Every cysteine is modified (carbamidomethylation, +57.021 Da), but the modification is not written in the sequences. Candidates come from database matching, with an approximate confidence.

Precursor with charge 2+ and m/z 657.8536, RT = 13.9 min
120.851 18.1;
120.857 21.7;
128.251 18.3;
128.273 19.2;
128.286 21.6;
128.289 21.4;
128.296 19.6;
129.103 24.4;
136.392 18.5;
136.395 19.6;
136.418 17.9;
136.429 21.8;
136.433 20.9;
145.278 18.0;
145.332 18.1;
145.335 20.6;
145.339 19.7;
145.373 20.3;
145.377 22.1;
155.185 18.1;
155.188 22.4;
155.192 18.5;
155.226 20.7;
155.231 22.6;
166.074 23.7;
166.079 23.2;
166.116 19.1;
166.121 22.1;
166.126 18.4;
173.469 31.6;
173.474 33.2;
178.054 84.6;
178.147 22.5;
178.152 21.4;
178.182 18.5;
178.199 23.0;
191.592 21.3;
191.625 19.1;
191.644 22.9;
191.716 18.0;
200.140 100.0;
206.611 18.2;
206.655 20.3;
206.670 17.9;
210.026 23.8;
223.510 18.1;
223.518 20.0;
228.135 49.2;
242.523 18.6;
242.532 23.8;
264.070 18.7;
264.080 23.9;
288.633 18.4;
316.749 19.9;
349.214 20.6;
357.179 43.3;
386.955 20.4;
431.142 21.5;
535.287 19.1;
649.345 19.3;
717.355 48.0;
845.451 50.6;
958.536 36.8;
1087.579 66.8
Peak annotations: 129.103 = y1-H2O, 200.140 = a2, 228.135 = b2, 357.179 = b3, 535.287 = y9-H2O^2+, 649.345 = prec-NH3^2+, 717.355 = y6, 845.451 = y7, 958.536 = y8, 1087.579 = y9
Matches:
1. NIEIKNEQQAK (good)
PTMs: none | Mass error: -1.0 ppm | Share of listed intensity explained: 28% | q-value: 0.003 | Protein match: DNA topoisomerase 1 (topA, Q1PYZ6) | Location: 226-236 | Organism: Kuenenia stuttgartiensis | Observed mass: 1313.693 Da | Order not fixed by the main ion series: N1-I2, N6-K11

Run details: Species: Candidatus Kuenenia stuttgartensis. The sample: run type: fraction series; strain: CSTR1; material: cell extract; extract: size exclusion fraction F3 (0.5 mL); fraction: F3. Proteolysis: trypsin. Mass spectrometer Orbitrap Fusion, fragmentation HCD.